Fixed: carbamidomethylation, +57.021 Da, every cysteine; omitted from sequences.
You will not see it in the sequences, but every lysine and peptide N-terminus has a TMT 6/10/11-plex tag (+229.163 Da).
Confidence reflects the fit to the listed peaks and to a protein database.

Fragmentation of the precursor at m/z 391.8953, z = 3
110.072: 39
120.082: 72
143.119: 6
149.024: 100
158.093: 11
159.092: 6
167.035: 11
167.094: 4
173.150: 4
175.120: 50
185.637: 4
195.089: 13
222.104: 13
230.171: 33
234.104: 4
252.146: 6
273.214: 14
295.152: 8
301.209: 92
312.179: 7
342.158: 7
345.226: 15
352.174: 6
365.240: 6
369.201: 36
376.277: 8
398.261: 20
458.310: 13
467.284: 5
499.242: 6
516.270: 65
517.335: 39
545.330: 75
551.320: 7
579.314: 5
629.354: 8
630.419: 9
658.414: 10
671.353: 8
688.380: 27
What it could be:
1) APFIFGHR - 0.99
PTMs: only the fixed ones | Formula: C54[13C]4H85N14[15N]O11 | Calculated monoisotopic mass: 1172.6658 Da | Mass error: -1.4 ppm | Bond coverage: 7 of 7 | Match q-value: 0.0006 | From protein: Small ribosomal subunit protein uS2 (rpsB, Q0KA16) | Protein positions: 27-34 | Protein's organism: Cupriavidus necator
Annotated peaks:
110.072: 39 <imm H>
120.082: 72 <imm F>
143.119: 6 <unassigned>
149.024: 100 <unassigned>
158.093: 11 <y1-NH3+>
159.092: 6 <unassigned>
167.035: 11 <unassigned>
167.094: 4 <internal-GH-CO>
173.150: 4 <unassigned>
175.120: 50 <y1+>
185.637: 4 <unassigned>
195.089: 13 <internal-GH>
222.104: 13 <unassigned>
230.171: 33 <tag ion>
234.104: 4 <unassigned>
252.146: 6 <unassigned>
273.214: 14 <a1+>
295.152: 8 <y2-NH3+>
301.209: 92 <b1+>
312.179: 7 <y2+>
342.158: 7 <internal-FGH>
345.226: 15 <unassigned>
352.174: 6 <y3-NH3+>
365.240: 6 <unassigned>
369.201: 36 <y3+>
376.277: 8 <unassigned>
398.261: 20 <b2+>
458.310: 13 <unassigned>
467.284: 5 <unassigned>
499.242: 6 <y4-NH3+>
516.270: 65 <y4+>
517.335: 39 <a3+>
545.330: 75 <b3+>
551.320: 7 <unassigned>
579.314: 5 <unassigned>
629.354: 8 <y5+>
630.419: 9 <a4+>
658.414: 10 <b4+>
671.353: 8 <unassigned>
688.380: 27 <unassigned>

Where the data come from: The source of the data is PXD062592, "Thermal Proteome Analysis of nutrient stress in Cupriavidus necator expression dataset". Sample from Cupriavidus necator H16. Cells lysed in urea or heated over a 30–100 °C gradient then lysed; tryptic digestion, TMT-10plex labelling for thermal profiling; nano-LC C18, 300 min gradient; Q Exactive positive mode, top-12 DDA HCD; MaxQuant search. Digestion was done with trypsin. Acquired on Q Exactive. Processing: isotope clusters collapsed and converted to charge 1; other peaks left as measured.